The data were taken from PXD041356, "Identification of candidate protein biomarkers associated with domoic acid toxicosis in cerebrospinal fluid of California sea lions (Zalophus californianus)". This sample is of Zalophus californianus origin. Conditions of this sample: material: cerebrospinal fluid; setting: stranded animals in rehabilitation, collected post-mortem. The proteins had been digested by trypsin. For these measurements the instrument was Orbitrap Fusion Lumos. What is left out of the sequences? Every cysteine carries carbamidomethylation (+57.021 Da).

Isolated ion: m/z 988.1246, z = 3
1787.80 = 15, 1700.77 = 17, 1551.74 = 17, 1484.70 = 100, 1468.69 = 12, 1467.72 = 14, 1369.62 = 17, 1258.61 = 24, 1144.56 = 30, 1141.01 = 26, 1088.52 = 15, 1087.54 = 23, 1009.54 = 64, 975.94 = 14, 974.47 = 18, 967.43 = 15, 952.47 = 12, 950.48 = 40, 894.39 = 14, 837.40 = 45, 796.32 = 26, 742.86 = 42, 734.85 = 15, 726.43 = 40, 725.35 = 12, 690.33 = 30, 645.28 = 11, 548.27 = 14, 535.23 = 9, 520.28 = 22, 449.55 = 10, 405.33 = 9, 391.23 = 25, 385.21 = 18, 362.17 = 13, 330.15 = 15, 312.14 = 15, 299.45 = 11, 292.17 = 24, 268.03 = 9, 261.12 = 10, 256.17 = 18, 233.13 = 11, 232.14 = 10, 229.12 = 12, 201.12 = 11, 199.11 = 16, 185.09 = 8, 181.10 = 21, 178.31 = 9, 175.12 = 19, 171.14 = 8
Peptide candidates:
1. YKVEYPTMYSTDPENGHLFNCIQR (99%)
Modified residues: only the fixed ones | Theoretical neutral mass: 2961.3426 Da | Mass error: +3.2 ppm | Bonds covered: 14 of 23 | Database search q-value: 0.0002 | Neutral mass: 2961.352 Da | Residues whose order the peaks leave open: Y1-K2, Y5-M8, T11-D12, P13-E14, N20-Q23
Assignments: y1 at 175.12; int PT-H2O at 181.10; int PT at 199.11; int VE-CO at 201.12; int VE at 229.12; int YP-CO at 233.13; int YP at 261.12; b2 at 292.17; int PTM-H2O at 312.14; int PTM at 330.15; int YPT at 362.17; b3 at 391.23; b4 at 520.28; int LFNC at 535.23; y5 at 690.33; y12 2+ at 742.86; y6 at 837.40; y7 at 950.48; y16-NH3 2+ at 967.43; y16 2+ at 975.94; y8 at 1087.54; y9 at 1144.56; y10 at 1258.61; y11-H2O at 1369.62; y12 at 1484.70; y14 at 1700.77; y15 at 1787.80